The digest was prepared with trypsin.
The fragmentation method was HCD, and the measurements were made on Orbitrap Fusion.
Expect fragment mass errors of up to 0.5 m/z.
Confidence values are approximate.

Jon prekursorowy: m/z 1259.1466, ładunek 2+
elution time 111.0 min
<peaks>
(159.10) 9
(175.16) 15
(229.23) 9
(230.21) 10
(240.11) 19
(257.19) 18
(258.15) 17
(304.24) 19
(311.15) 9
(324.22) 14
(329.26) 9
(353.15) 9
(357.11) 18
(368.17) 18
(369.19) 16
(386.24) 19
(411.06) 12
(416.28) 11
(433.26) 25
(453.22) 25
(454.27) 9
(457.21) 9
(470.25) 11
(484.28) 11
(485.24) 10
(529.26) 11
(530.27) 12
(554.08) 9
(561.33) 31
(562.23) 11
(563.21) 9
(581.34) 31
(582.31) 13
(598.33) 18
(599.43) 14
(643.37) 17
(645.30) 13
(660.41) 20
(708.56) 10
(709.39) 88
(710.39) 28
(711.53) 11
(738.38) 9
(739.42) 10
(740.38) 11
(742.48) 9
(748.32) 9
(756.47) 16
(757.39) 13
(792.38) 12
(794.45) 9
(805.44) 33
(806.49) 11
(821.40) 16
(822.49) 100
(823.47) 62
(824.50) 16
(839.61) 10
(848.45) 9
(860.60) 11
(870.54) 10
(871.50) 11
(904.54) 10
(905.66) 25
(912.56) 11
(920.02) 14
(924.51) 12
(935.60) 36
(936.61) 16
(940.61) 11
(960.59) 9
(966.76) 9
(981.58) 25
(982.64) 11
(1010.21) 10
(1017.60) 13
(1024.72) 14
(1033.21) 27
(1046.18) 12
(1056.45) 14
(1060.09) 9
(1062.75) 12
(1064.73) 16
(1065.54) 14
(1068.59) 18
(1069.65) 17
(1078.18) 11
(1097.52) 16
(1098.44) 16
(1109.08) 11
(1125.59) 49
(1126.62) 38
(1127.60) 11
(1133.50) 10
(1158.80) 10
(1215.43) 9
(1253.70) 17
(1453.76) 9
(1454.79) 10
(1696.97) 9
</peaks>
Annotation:
175.16  y1
304.24  y2
433.26  y3
561.33  y4
660.41  y5
924.51  y7
981.58  y8
1068.59  y9
1125.59  y10
1253.70  y11
1453.76  y13
848.45  y15++
1033.21  y18++
324.22  b3
453.22  b4
581.34  b5
709.39  b6
822.49  b7
935.60  b8
1064.73  b9
643.37  y5-NH3
805.44  b7-NH3
794.45  a7
454.27  b4 13C
562.23  y4 13C
582.31  b5 13C
710.39  b6 13C
936.61  b8 13C
982.64  y8 13C
1126.62  y10 13C
1454.79  y13 13C
Proposed peptide: (pyro)-QLVEQQILESIQGSGTYVKEER
How sure: 99%
Elemental formula: C109H177N29O39 | Mass error: +1.1 ppm | Share of listed intensity explained: 47% | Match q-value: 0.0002